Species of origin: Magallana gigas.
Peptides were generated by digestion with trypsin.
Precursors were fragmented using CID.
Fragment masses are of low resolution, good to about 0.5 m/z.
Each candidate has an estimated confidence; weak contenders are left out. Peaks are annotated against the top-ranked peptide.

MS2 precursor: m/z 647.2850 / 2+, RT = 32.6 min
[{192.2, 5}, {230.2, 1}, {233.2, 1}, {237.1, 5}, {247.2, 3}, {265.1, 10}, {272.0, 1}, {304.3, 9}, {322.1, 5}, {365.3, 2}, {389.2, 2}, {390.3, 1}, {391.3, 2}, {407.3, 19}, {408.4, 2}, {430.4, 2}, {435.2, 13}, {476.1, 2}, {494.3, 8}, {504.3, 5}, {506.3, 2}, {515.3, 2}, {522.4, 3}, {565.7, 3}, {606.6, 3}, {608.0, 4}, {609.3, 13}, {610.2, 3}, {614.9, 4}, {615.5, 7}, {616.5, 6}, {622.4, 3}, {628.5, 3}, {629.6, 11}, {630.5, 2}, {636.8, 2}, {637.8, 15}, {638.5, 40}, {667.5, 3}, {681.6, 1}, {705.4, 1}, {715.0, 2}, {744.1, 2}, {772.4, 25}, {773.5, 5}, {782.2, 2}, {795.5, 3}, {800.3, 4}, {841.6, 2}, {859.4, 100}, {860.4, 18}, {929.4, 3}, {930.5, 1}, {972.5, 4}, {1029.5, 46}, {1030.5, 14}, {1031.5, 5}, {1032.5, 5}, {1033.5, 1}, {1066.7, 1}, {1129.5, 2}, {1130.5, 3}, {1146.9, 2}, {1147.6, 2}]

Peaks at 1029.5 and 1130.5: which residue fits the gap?
The spacing of 101.0 matches threonine (T), whose residue mass is 101.0.

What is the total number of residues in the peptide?
It has 11 residues.

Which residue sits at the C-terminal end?
Lysine, symbol K.

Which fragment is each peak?
237.1 a2, 247.2 b2-H2O, 265.1 b2, 304.3 b3-H2O, 322.1 b3, 365.3 y3, 407.3 a4, 435.2 b4, 476.1 y4-H2O, 504.3 b5-H2O, 522.4 b5, 565.7 y10(2+), 609.3 y5, 610.2 y5 M+1, 638.5 precursor-H2O(2+), 667.5 b6-H2O, 772.4 y6, 773.5 y6 M+1, 800.3 b7, 859.4 y7, 860.4 y7 M+1, 929.4 b8, 930.5 b8 M+1, 1029.5 y9, 1030.5 y9 M+1, 1129.5 b10-H2O, 1130.5 y10, 1147.6 b10

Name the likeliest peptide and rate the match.
YTGISYDEAM(+15.99)K
Match probability: 0.99
Could also be: none in contention